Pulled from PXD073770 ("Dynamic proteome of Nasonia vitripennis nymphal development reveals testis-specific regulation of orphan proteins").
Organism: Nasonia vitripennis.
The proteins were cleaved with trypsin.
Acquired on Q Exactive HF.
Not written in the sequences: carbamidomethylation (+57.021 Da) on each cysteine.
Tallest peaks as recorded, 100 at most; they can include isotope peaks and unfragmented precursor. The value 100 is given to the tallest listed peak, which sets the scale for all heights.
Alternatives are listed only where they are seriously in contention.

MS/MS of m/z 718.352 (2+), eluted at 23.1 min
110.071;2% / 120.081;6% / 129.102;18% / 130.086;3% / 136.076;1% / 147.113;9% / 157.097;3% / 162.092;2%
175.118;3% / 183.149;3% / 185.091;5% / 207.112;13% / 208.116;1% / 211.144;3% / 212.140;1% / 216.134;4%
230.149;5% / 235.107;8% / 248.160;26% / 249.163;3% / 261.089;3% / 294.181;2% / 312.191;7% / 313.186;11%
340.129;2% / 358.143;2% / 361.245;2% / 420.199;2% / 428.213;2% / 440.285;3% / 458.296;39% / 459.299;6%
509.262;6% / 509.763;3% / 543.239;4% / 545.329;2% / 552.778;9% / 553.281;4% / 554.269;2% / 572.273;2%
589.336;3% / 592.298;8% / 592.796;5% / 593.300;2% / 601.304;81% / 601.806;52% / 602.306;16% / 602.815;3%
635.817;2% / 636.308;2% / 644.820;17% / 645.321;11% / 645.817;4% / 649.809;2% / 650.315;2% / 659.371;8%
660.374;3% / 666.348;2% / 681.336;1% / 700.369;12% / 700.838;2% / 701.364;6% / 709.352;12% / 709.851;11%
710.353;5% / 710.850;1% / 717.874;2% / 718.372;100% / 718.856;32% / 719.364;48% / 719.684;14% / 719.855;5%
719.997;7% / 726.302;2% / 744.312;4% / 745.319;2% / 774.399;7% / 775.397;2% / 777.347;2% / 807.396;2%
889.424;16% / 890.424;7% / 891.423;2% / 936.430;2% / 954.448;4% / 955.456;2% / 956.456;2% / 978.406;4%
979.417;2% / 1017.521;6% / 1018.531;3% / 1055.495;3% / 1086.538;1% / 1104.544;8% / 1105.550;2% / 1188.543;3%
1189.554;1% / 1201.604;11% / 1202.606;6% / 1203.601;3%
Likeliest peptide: FSPSKDDGGSPITK
Probability correct: 90%
Mods: none | Calculated mass: 1434.6991 Da | Share of listed intensity explained: 65% | Observed mass: 1434.689 Da
Peak labels:
m/z 120.081: imm F
m/z 129.102: y1-H2O
m/z 130.086: y1-NH3
m/z 147.113: y1
m/z 157.097: internal-SP-CO
m/z 183.149: internal-PI-CO
m/z 185.091: internal-SP
m/z 207.112: a2
m/z 208.116: a2 iso1
m/z 211.144: internal-PI
m/z 216.134: internal-SK
m/z 230.149: y2-H2O
m/z 235.107: b2
m/z 248.160: y2
m/z 249.163: y2 iso1
m/z 294.181: internal-PIT-H2O
m/z 312.191: internal-PIT
m/z 313.186: internal-PSK
m/z 361.245: y3
m/z 428.213: internal-PSKD
m/z 440.285: y4-H2O
m/z 458.296: y4
m/z 459.299: y4 iso1
m/z 509.262: y10^2
m/z 509.763: y10^2 iso1
m/z 543.239: internal-PSKDD
m/z 545.329: y5
m/z 552.778: y11^2
m/z 553.281: y11^2 iso1
m/z 592.298: y12-H2O^2
m/z 592.796: y12-H2O^2 iso1
m/z 593.300: y12-H2O^2 iso2
m/z 601.304: y12^2
m/z 601.806: y12^2 iso1
m/z 602.306: y12^2 iso2
m/z 635.817: y13-H2O^2
m/z 644.820: y13^2
m/z 645.321: y13^2 iso1
m/z 645.817: y13^2 iso2
m/z 659.371: y7
m/z 660.374: y7 iso1
m/z 709.352: p-H2O^2
m/z 709.851: p-H2O^2 iso1
m/z 710.353: p-H2O^2 iso2
m/z 710.850: p-H2O^2 iso3
m/z 774.399: y8
m/z 775.397: y8 iso1
m/z 777.347: b7
m/z 889.424: y9
m/z 890.424: y9 iso1
m/z 891.423: y9 iso2
m/z 978.406: b10
m/z 979.417: b10 iso1
m/z 1017.521: y10
m/z 1018.531: y10 iso1
m/z 1086.538: y11-H2O
m/z 1104.544: y11
m/z 1105.550: y11 iso1
m/z 1188.543: b12
m/z 1189.554: b12 iso1
m/z 1201.604: y12
m/z 1202.606: y12 iso1
m/z 1203.601: y12 iso2